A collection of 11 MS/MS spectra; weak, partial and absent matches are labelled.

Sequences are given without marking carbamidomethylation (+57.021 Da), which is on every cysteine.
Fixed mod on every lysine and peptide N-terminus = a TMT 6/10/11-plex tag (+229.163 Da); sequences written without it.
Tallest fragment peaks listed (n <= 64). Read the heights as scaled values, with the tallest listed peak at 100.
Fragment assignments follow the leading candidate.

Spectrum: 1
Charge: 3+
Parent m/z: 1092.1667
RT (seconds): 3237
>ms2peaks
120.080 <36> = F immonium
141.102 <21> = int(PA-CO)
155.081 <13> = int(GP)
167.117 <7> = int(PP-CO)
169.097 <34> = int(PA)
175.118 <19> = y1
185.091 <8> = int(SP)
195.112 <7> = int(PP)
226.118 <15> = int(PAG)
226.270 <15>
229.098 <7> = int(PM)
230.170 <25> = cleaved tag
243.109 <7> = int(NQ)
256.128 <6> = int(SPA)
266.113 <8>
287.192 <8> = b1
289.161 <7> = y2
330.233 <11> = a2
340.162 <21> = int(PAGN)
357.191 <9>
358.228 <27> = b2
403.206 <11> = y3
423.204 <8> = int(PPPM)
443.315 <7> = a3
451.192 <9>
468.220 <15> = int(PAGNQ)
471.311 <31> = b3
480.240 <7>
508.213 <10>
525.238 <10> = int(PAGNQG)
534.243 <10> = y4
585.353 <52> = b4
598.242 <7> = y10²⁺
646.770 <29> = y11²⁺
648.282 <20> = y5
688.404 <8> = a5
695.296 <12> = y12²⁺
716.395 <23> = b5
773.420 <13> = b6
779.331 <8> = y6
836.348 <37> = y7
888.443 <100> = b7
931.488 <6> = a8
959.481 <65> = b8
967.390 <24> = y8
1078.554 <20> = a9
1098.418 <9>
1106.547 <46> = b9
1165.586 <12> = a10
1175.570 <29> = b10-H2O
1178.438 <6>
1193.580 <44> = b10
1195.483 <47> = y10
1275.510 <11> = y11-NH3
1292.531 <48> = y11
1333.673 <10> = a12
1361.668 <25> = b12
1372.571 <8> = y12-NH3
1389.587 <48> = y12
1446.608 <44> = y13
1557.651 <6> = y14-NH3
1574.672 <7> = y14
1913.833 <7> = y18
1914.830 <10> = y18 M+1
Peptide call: GAINMGDAFSPAPAGNQGPPPMMGMNMNNR - near certain
Theoretical neutral mass: 3273.4813 Da
Precursor mass error: -0.9 ppm
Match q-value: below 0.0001
Protein match: Paraspeckle component 1 (PSPC1, Q8WXF1)
Taxon: Homo sapiens

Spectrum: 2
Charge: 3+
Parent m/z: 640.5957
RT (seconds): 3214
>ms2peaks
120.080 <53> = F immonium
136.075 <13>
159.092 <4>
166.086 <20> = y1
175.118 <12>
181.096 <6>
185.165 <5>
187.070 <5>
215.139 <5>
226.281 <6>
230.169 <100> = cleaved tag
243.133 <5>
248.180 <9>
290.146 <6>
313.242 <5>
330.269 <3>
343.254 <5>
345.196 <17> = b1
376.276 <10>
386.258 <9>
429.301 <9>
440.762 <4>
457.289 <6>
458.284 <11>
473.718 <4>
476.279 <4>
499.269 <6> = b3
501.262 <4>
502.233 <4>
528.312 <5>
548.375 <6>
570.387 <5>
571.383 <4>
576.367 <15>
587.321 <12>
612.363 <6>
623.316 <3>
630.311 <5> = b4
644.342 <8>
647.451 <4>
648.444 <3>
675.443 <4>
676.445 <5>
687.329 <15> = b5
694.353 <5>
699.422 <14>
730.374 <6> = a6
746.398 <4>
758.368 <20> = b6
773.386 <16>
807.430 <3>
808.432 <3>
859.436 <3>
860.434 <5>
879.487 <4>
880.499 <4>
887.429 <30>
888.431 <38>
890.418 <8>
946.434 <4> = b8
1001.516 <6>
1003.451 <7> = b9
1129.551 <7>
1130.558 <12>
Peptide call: DPGMGAMGGM(+15.99)GGGMGGGMF - long shot / DPGMGAMGGMGGGM(+15.99)GGGMF - long shot / DPGMGAMGGMGGGMGGGM(+15.99)F - long shot
Protein match: 60 kDa heat shock protein, mitochondrial (HSPD1, P10809)
Taxon: Homo sapiens

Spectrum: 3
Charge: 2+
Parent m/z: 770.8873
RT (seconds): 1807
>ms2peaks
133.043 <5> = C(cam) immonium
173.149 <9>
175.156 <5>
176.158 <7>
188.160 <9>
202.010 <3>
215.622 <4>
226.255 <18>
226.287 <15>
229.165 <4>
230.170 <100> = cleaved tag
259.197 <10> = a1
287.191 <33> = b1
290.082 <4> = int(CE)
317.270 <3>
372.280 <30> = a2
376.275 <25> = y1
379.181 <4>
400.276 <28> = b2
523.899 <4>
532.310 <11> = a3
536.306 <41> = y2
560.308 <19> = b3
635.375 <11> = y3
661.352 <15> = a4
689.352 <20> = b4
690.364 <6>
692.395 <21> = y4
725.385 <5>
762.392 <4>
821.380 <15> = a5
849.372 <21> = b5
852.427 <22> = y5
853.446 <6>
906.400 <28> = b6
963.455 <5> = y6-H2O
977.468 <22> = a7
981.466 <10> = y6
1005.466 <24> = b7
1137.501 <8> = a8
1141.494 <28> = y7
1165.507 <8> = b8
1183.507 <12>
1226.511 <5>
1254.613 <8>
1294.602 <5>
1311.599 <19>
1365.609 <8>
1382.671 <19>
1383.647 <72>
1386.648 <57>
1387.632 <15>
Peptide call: GICECGVCK - near certain
Theoretical neutral mass: 1539.7613 Da
Precursor mass error: -0.8 ppm
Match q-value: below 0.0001
Protein match: Integrin beta-1 (ITGB1, P05556)
Taxon: Homo sapiens

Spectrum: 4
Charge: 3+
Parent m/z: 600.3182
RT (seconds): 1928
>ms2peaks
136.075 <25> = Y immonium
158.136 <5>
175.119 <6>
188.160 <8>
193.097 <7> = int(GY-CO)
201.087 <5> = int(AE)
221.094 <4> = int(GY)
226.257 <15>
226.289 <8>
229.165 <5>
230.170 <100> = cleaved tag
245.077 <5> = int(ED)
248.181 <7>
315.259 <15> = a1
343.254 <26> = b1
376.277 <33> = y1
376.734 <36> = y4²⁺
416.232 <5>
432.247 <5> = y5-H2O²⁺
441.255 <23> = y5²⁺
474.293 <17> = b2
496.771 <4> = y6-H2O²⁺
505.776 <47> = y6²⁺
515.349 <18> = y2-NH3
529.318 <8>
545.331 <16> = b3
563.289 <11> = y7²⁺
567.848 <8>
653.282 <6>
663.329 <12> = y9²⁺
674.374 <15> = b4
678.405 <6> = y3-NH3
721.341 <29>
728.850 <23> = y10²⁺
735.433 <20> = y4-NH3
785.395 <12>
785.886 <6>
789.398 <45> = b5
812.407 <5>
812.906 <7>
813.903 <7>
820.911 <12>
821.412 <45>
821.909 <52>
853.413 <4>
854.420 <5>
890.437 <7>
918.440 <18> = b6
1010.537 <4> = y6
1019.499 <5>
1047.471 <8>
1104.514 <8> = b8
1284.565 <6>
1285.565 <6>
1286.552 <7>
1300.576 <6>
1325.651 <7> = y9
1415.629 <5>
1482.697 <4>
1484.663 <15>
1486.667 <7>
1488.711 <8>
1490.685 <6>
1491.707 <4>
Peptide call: LMAEDEEGYRK - near certain
Theoretical neutral mass: 1797.9337 Da
Precursor mass error: -0.5 ppm
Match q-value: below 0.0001

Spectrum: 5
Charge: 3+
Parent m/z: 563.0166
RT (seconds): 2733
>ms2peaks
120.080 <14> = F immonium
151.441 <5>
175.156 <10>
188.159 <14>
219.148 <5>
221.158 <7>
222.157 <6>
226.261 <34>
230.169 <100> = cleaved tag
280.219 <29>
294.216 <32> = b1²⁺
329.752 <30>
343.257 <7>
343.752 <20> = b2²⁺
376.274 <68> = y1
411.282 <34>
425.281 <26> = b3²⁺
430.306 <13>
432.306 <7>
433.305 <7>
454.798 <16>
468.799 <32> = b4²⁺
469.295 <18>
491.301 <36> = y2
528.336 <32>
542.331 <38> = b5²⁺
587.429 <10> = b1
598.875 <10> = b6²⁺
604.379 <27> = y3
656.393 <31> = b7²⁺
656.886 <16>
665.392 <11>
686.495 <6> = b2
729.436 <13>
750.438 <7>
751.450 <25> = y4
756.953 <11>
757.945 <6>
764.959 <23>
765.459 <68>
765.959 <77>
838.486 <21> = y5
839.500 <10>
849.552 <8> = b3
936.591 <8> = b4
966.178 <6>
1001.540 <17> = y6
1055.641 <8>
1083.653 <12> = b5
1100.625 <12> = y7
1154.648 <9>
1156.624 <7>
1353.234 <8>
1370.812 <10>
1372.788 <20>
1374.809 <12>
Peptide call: KVYSFLDK - near certain
Theoretical neutral mass: 1686.0325 Da
Precursor mass error: -2.7 ppm
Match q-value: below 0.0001
Protein match: Nucleoporin NUP188 (NUP188, Q5SRE5)
Taxon: Homo sapiens

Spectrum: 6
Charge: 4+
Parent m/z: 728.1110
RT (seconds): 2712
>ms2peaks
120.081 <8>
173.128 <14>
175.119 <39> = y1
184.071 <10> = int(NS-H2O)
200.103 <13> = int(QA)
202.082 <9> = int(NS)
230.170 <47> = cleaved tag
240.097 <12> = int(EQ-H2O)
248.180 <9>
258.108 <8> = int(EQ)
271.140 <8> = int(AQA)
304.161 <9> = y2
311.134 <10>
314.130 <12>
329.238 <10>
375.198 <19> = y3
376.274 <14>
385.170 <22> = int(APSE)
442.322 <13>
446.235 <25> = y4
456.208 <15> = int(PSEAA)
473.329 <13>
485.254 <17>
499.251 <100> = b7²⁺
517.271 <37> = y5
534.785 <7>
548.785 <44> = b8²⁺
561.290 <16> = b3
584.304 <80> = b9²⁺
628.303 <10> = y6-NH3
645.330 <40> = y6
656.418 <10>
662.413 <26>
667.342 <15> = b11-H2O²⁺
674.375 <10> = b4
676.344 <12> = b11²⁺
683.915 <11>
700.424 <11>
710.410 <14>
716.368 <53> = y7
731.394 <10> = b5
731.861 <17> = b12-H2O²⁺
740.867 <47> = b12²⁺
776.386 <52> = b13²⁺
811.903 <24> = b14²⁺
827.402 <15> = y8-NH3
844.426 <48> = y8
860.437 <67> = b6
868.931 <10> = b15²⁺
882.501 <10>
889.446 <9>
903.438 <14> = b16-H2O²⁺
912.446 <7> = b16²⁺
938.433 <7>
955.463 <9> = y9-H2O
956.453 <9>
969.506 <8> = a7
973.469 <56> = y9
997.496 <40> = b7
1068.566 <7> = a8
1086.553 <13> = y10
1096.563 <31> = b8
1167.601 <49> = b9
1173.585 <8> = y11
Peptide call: MAEIGEHVAPSEAANSLEQAQAAAER - near certain
Theoretical neutral mass: 2908.4188 Da
Precursor mass error: -1.3 ppm
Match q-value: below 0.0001
Protein match: Multifunctional protein CAD (CAD, P27708)
Taxon: Homo sapiens

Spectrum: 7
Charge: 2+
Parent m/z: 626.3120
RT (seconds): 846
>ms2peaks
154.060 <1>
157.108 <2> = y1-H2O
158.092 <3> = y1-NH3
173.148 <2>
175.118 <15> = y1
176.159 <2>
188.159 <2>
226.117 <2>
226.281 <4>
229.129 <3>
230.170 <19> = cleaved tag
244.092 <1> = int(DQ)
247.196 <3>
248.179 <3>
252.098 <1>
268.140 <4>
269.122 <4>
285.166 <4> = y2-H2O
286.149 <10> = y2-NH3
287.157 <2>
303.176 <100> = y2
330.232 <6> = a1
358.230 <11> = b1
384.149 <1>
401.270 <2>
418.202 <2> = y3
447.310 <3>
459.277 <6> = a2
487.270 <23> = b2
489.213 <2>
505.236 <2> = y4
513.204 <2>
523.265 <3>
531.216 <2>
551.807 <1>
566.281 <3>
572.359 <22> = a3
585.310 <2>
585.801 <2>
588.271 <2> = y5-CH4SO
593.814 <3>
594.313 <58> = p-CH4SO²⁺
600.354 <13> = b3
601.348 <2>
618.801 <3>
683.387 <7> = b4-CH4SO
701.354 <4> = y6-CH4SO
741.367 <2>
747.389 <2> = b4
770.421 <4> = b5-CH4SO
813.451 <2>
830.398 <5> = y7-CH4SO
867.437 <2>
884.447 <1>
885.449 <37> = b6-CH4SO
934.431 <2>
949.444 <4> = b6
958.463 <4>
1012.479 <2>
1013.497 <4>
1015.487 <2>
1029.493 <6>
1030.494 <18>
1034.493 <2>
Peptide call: QEIM(+15.99)SDQR - near certain
Theoretical neutral mass: 1250.6128 Da
Precursor mass error: -2.7 ppm
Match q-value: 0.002
Protein match: ESF1 homolog (ESF1, Q9H501)
Taxon: Homo sapiens

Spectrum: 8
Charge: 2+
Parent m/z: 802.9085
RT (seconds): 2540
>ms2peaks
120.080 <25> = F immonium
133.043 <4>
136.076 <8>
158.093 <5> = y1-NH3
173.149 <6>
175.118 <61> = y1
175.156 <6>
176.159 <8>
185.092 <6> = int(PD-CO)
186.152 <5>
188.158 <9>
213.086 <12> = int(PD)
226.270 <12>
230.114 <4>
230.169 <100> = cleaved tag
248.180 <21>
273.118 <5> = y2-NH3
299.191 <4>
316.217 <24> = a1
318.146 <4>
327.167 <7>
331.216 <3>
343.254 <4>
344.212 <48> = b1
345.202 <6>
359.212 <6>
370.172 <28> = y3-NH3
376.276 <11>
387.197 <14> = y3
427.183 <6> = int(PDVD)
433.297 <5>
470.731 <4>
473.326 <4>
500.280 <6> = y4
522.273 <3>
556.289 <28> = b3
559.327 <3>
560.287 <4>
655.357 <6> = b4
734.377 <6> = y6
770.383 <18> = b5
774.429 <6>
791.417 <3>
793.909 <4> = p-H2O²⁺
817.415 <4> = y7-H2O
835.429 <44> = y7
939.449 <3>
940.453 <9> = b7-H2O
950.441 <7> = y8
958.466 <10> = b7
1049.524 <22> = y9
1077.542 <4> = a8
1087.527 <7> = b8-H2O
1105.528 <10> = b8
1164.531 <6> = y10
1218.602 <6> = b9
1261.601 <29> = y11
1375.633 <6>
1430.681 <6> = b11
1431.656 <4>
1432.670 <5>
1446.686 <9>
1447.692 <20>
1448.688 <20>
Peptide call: NPDVDTSFLPDR - near certain
Theoretical neutral mass: 1603.8045 Da
Precursor mass error: -1.3 ppm
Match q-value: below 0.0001

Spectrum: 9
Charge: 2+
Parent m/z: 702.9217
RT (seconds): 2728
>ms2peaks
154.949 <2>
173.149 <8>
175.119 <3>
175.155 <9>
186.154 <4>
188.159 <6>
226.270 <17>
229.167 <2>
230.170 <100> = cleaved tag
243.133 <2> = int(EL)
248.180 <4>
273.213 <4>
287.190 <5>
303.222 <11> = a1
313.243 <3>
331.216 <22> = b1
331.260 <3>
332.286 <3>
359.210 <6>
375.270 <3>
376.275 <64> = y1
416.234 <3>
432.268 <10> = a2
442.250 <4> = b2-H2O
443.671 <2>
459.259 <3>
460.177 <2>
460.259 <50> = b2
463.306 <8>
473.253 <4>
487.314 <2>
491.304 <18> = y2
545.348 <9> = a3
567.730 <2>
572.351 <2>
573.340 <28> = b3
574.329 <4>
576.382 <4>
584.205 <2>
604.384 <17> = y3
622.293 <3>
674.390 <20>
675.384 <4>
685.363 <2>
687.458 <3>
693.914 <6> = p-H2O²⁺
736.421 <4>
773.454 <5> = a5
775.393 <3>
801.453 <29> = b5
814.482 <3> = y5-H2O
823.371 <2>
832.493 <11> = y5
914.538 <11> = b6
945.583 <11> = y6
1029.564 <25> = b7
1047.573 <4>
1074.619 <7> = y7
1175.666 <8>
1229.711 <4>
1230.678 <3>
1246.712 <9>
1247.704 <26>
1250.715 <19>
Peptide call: TELEVLDK - near certain
Theoretical neutral mass: 1403.8277 Da
Precursor mass error: +0.8 ppm
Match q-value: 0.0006
Protein match: Intersectin-2 (ITSN2, Q9NZM3)
Taxon: Homo sapiens

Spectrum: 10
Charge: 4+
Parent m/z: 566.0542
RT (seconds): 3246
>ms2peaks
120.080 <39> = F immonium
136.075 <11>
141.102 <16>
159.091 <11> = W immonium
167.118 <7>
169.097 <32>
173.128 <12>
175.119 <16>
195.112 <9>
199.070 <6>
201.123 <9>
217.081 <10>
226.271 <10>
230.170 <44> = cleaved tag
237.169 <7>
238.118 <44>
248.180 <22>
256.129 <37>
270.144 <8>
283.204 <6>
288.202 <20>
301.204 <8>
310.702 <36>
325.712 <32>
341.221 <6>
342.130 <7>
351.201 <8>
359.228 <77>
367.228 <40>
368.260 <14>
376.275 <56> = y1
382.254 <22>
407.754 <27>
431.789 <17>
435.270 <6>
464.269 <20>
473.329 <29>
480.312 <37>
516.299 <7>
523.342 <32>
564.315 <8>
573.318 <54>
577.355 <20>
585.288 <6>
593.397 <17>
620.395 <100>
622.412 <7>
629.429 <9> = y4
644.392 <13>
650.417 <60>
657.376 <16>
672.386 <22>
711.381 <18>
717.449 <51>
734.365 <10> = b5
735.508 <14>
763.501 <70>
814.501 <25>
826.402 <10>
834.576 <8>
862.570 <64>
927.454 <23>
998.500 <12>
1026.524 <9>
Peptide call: GFNEGLWEIENNPGVK - toss-up

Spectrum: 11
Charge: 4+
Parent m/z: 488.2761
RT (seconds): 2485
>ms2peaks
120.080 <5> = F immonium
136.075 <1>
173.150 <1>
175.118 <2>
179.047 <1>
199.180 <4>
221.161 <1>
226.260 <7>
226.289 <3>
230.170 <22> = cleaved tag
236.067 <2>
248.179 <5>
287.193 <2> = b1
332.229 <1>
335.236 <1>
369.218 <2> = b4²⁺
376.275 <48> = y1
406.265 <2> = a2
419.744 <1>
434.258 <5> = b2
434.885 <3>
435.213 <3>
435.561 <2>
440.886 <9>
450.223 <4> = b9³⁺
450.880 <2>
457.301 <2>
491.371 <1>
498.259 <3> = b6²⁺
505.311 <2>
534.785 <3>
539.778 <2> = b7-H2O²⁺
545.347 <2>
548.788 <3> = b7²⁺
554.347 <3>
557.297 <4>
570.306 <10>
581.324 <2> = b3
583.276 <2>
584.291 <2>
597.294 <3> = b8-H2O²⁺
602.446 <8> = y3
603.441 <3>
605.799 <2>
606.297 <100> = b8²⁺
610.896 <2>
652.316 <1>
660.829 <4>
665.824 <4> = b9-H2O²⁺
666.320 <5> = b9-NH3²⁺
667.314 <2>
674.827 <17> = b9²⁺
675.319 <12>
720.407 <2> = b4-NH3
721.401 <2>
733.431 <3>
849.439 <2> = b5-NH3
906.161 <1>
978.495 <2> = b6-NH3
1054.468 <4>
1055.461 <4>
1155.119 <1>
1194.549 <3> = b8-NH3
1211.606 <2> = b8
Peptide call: GFFREETDHLIK - near certain
Theoretical neutral mass: 1949.0776 Da
Precursor mass error: -1.2 ppm
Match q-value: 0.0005
Protein match: Myotubularin-related protein 12 (MTMR12, Q9C0I1)
Taxon: Homo sapiens

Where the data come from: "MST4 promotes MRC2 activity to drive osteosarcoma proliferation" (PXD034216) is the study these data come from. In terms of species, the sample is from Homo sapiens. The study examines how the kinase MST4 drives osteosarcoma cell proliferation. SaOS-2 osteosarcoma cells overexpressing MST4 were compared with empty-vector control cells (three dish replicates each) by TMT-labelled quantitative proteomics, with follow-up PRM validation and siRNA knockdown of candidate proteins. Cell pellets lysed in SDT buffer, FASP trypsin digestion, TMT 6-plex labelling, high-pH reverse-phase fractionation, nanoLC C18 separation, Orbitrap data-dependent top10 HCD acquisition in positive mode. Conditions of this sample: strain: SaOS-2; material: osteosarcoma cells; tmt mix: MST4 overexpression and empty vector control, three replicates each. Peptides were produced with trypsin as the protease. Acquired on Orbitrap Fusion with HCD.